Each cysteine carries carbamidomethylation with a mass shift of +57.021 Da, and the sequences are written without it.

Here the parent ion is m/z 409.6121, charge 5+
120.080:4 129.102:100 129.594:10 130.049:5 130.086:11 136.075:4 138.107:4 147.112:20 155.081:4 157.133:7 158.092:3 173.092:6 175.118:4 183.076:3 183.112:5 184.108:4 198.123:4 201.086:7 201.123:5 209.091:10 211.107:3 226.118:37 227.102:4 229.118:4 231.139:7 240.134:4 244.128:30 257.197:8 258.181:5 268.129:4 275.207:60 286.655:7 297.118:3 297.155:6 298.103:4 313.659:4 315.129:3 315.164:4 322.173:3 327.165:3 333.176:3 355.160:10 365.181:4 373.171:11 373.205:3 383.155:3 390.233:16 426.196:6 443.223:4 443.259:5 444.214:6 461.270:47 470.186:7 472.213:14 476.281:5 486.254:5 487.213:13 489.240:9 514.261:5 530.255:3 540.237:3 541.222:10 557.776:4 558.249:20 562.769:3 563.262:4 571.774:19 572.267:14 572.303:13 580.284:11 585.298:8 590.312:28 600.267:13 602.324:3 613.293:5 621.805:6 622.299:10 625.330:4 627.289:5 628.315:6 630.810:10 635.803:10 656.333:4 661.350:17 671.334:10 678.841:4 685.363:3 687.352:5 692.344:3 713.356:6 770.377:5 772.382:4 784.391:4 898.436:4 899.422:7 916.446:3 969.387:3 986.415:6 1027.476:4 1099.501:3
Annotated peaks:
147.11,y1 +K
275.21,y2 +K
138.11,y2²⁺
390.23,y3 +D
461.27,y4 +A
231.14,y4²⁺
590.31,y5 +E
661.35,y6 +A
630.81,y11²⁺
687.35,y12²⁺ +L
229.12,b2 +LD
486.25,b4 +KE
671.33,b6 +NA
628.32,b11²⁺
692.34,b12²⁺ +Q
129.10,y1-H2O
130.09,y1-NH3
257.20,y2-H2O
258.18,y2-NH3
129.59,y2-NH3²⁺
373.21,y3-NH3
443.26,y4-H2O
572.30,y5-H2O
286.66,y5-H2O²⁺
322.17,y6-H2O²⁺
772.38,y7-NH3
621.81,y11-H2O²⁺
622.30,y11-NH3²⁺
678.84,y12-NH3²⁺
211.11,b2-H2O
327.17,b6-H2O²⁺
201.12,a2
297.12,ENA-H2O internal
315.13,ENA internal
315.16,ADK internal
355.16,DKE-H2O internal
373.17,DKE internal
443.22,KENA internal
472.21,DRAE internal
487.21,DKEN internal
ID: LDKENALDRAEQAEADKK (prob. 0.50); alternatively LDKENAIDRAEQAEADKK (prob. 0.50)
Precursor neutral mass: 2043.024 Da

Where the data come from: Sample organism: Homo sapiens. Recorded for this sample: clinical group: histologically normal; time: adult; material: rectum; extract: basic reversed-phase peptide fractionation; method: basic reversed-phase fractionation, LTQ Orbitrap Elite; fraction: 11. Proteolysis was carried out with trypsin. Fragmentation was done with HCD.